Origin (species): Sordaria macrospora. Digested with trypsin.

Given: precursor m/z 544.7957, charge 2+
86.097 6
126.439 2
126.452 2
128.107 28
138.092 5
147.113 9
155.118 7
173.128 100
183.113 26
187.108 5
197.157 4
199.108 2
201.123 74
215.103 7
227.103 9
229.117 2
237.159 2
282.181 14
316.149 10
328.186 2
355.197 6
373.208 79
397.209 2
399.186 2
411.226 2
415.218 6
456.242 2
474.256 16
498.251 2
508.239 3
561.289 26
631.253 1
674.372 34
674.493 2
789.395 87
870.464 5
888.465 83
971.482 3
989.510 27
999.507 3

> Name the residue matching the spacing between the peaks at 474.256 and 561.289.
Subtraction gives 87.033, which matches the residue mass of serine (S) (87.032).

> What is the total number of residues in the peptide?
Peptide length = 10 residues.

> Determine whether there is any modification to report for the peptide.
Nope.

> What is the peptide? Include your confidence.
VTVDLSTPEK (firm, 99%)

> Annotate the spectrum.
imm(L/I) (86.097) | y_1 (147.113) | a_2 (173.128) | b_2-H2O (183.113) | int VD-CO (187.108) | int TP (199.108) | b_2 (201.123) | int VD (215.103) | int PE (227.103) | int DL (229.117) | b_3-H2O (282.181) | int TVD (316.149) | int VDL (328.186) | y_3-H2O (355.197) | y_3 (373.208) | b_4-H2O (397.209) | b_4 (415.218) | y_4-H2O (456.242) | y_4 (474.256) | y_5 (561.289) | y_6 (674.372) | y_7 (789.395) | y_8-H2O (870.464) | y_8 (888.465) | y_9 (989.510)